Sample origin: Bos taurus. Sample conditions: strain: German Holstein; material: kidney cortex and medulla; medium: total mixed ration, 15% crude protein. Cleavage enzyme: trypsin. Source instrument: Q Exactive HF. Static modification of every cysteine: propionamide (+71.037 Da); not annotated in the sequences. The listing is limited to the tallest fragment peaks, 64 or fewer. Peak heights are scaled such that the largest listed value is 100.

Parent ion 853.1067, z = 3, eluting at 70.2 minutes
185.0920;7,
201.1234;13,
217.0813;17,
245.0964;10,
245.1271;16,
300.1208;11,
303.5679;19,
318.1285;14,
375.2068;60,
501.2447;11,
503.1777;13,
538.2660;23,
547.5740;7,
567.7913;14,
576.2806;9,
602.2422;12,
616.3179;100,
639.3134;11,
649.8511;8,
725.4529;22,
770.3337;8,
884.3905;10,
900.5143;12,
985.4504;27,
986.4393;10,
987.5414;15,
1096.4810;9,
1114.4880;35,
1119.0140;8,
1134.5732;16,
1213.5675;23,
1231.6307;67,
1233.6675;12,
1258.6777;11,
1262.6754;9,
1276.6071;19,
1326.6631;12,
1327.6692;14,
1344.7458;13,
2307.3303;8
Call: SKGVTVQTVSPFLVETNMTYPMK
Confidence: strong
Alternatives: nothing close
Mods: none | Bond coverage: 10 of 22 | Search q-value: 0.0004 | Precursor neutral mass: 2556.298 Da
Identified fragments: y3+ = 375.2068, y4+ = 538.2660, y5+ = 639.3134, y7+ = 884.3905, b9+ = 900.5143, y8+ = 985.4504, b10+ = 987.5414, y9-H2O+ = 1096.4810, y9+ = 1114.4880, y20-NH3++ = 1134.5732, y10+ = 1213.5675, y11+ = 1326.6631, y11+ M+1 = 1327.6692, b13+ = 1344.7458